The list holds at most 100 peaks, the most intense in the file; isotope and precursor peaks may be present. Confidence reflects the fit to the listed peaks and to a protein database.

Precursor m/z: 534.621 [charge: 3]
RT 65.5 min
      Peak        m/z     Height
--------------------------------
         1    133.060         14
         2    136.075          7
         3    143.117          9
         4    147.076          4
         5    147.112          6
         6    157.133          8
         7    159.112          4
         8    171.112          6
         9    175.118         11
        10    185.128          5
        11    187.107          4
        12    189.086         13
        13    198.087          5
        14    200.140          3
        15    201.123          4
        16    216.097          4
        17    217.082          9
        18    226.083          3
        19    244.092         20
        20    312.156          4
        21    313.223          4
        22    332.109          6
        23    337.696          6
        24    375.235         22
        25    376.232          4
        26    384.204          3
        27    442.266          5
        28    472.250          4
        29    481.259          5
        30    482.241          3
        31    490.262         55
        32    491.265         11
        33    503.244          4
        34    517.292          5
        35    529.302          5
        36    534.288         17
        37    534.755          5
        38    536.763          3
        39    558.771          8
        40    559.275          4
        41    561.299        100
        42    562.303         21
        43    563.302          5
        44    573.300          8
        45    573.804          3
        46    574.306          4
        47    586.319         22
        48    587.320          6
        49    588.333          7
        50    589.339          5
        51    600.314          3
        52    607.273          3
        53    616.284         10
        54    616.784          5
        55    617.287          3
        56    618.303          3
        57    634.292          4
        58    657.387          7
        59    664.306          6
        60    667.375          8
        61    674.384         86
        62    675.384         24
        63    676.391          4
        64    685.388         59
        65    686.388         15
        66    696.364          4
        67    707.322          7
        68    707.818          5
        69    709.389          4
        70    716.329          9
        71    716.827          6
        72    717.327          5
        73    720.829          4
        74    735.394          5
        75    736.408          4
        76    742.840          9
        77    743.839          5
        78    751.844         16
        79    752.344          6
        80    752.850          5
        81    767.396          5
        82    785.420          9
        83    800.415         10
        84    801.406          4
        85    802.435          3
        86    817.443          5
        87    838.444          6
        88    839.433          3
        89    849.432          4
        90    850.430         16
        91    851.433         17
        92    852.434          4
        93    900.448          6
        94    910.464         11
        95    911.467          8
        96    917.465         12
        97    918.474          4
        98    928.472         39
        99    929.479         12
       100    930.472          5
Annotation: 157.133 is internal AL-CO, 175.118 is y1, 185.128 is internal AL, 189.086 is internal ES-CO, 200.140 is b2, 201.123 is internal TV, 216.097 is internal N[+0.9840]Q-CO, 217.082 is internal ES, 244.092 is internal N[+0.9840]Q, 313.223 is b3, 337.696 is y6^2, 375.235 is y3, 442.266 is b4, 472.250 is y4-H2O, 490.262 is y4, 491.265 is y4+i, 529.302 is b5, 561.299 is y5, 562.303 is y5+i, 563.302 is y5+2i, 586.319 is b6, 587.320 is b6+i, 667.375 is b7-H2O, 674.384 is y6, 675.384 is y6+i, 676.391 is y6+2i, 685.388 is b7, 686.388 is b7+i, 785.420 is y7-NH3, 800.415 is b8, 802.435 is y7, 900.448 is y8-NH3, 910.464 is b9-H2O, 911.467 is b9-H2O+i, 917.465 is y8, 918.474 is y8+i, 928.472 is b9, 929.479 is b9+i
Putative IDs:
1. KALESGVN[+0.9840]QLADTVR [almost certain, 99%]
Modified residues: deamidation on N8 | Formula: C67H116N20O25 | Monoisotopic mass: 1600.8420 Da | Intensity explained: 64% | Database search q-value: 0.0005 | Organism: Enterocloster citroniae | Residues the ladder does not order: K1-A2, T13-V14

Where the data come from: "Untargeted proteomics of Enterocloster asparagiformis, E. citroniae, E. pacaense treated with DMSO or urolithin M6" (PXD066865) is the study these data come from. Sample conditions: material: cell lysate; treatment: vehicle (DMSO); time: 4 h. The proteins underwent trypsin digestion. Instrument used: Orbitrap Fusion.